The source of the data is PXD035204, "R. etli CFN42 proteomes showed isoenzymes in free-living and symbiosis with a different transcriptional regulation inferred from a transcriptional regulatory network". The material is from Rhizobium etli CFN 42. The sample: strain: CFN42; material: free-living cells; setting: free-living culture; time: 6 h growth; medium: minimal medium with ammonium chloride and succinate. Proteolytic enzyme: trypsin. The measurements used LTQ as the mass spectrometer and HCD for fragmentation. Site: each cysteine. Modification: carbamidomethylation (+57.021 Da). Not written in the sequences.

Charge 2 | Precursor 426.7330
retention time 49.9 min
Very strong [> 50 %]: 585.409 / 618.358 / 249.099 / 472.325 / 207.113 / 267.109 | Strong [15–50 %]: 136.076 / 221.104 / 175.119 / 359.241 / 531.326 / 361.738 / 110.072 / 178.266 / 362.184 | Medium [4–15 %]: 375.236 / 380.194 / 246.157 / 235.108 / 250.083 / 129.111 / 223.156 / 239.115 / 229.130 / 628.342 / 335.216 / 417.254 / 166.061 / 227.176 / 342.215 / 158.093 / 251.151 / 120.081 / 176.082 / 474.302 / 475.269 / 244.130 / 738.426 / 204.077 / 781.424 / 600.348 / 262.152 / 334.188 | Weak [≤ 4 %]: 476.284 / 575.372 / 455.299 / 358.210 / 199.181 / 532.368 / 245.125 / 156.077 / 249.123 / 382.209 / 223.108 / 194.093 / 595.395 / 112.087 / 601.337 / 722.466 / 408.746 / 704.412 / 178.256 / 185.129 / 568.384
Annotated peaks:
- y1 +R, 175.119
- y2 +S, 262.152
- y3 +L, 375.236
- y4 +V, 474.302
- y5 +G, 531.326
- y6 +S, 618.358
- y7 +Y, 781.424
- b2 +AY, 235.108
- y1-NH3, 158.093
- y2-NH3, 245.125
- y3-NH3, 358.210
- y6-H2O, 600.348
- y6-NH3, 601.337
- y7-H2O++, 382.209
- a2, 207.113
- SGV internal, 244.130
- immonium R-NH3, 112.087
- immonium Y, 136.076
Sequence: AYSGVLSR
How sure: 0.99
Other contenders: none
Modified residues: none; Molecular formula: C37H61N11O12; Mass error: +1.6 ppm; Share of listed intensity explained: 34%; Cleavages seen: 7 of 7; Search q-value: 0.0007; Protein match: Hypothetical conserved membrane protein (RHE_CH01503, Q2KA30); Location: 17-24; Observed mass: 851.451 Da
Probably co-isolated: EHILLAR (2+, m/z 426.26): y2 246.157, b2 267.109, y3 359.241, b3 380.194, y4 472.325, y5 585.409, y6 722.466